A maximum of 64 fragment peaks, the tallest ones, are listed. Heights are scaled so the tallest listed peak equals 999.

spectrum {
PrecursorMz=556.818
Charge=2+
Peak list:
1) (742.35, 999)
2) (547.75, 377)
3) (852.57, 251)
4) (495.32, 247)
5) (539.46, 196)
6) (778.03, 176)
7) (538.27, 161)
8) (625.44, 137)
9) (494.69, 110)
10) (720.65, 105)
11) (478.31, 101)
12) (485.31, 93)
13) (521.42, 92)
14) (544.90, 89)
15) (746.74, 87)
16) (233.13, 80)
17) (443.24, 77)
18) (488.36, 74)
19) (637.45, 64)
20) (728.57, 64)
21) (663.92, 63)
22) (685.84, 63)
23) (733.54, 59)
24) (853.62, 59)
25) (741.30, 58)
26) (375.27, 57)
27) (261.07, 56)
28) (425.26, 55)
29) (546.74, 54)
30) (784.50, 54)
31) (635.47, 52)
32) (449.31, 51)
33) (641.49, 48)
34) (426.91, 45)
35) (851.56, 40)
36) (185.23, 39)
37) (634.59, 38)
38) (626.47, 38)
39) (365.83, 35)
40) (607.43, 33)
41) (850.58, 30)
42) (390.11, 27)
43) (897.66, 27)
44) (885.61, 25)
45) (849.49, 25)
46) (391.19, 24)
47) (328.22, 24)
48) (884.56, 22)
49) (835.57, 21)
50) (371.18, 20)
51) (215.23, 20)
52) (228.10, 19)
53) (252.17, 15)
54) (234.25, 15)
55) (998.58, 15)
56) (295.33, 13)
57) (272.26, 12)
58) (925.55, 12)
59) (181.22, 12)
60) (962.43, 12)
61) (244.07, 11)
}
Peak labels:
252.17  y2 +TK(+4)
478.31  y4 +PE
625.44  y5 +F
852.57  y7 +NL
426.91  y7²⁺
261.07  b2 +FI
375.27  b3 +N
488.36  b4 +L
635.47  b5 +F
835.57  y7-NH3
233.13  a2
547.75  p-H2O²⁺
626.47  y5 M+1
853.62  y7 M+1
Sequence: FINLFPETK(+4)
ID confidence: 0.99
Mods: a SILAC label on K9
Molecular formula: C54H77[2H]4N11O14
Calculated monoisotopic mass: 1111.6216 Da
Matched intensity: 27%
Bond coverage: 5 of 8
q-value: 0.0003
From protein: AP-2 complex subunit alpha-1 (AP2A1, O95782)
Position in protein: 548-556
Taxon: Homo sapiens

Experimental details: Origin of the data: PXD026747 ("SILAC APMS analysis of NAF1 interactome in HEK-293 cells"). The sample was obtained from Homo sapiens. The sample: strain: Flp-In T-REx 293; material: cells; time: 3 h induction. The proteins were cleaved with trypsin. Tandem mass spectra were obtained on LTQ Orbitrap Elite. Expect fragment mass errors of up to 0.5 m/z.